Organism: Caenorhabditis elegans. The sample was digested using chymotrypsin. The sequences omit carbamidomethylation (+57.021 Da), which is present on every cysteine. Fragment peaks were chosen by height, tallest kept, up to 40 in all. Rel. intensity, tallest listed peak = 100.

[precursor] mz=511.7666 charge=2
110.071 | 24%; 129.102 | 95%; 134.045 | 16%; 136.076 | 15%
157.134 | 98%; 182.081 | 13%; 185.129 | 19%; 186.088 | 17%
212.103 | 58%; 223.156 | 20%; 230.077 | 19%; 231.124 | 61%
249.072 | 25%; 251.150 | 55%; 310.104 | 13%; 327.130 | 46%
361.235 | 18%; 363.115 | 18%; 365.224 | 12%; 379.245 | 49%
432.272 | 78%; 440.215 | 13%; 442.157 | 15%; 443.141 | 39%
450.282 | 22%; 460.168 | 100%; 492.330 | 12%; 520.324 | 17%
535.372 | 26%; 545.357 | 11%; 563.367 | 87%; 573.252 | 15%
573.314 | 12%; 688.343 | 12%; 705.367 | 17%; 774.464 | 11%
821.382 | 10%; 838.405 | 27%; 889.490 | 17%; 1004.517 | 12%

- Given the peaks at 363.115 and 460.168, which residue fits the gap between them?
  Observed 97.053, residue mass 97.053, matched to proline (P).

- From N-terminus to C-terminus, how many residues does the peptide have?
  Length: 9 residues.

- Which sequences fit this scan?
  ALKHLPNDD (confidence 99%)

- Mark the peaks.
  134.045 y1; 249.072 y2; 363.115 y3; 460.168 y4; 573.252 y5; 838.405 y7; 185.129 b2; 450.282 b4; 563.367 b5; 774.464 b7; 889.490 b8; 442.157 y4-H2O; 443.141 y4-NH3; 821.382 y7-NH3; 432.272 b4-H2O; 545.357 b5-H2O; 157.134 a2; 535.372 a5; 212.103 internal PN; 223.156 internal HL-CO; 230.077 internal ND; 251.150 internal HL; 327.130 internal PND; 379.245 internal LKH; 440.215 internal LPND; 492.330 internal LKHL; 110.071 immonium H

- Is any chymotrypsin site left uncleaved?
  The chain stayed uncut after L2, which makes 1.

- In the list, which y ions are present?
  y1, y2, y3, y4, y5 and y7.